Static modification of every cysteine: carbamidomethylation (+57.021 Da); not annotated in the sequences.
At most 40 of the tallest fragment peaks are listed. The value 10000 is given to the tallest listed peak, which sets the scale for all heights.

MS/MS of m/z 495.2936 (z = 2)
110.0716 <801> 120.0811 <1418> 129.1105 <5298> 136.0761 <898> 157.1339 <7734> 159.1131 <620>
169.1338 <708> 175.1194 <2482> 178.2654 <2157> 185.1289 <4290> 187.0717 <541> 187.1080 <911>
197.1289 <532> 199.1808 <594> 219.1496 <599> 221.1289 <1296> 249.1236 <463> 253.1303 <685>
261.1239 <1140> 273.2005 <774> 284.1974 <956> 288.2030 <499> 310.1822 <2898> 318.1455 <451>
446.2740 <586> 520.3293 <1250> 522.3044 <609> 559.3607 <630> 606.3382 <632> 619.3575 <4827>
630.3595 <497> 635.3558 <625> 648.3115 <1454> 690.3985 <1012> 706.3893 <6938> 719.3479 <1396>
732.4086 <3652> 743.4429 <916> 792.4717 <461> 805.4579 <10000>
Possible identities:
1) AIVSPFSIR (confidence 99%)
Molecular formula: C46H76N12O12; Precursor error: +2.1 ppm; Bond coverage: 6 of 8
Assigned peaks: 120.0811 [immonium F] | 157.1339 [a2] | 159.1131 [VS-CO internal] | 175.1194 [y1] | 185.1289 [b2] | 187.1080 [VS internal] | 284.1974 [b3] | 288.2030 [y2] | 310.1822 [y5++] | 522.3044 [y4] | 619.3575 [y5] | 706.3893 [y6] | 805.4579 [y7]

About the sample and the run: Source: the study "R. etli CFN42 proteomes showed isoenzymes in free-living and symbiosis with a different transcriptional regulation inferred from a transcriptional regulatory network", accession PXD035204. This one is from Rhizobium etli CFN 42. Cells lysed in urea/CHAPS, reduced, alkylated with IAA, ethanol-precipitated, lysines chemically acetylated, trypsin-digested, SDC removed; nano-LC-MS/MS on Orbitrap, MaxQuant label-free identification. Conditions of this sample: strain: CFN42; material: free-living cells; setting: free-living culture; time: 6 h growth; medium: minimal medium with ammonium chloride and succinate. Proteins were subjected to digestion with trypsin. Acquisition details: instrument LTQ, fragmentation HCD.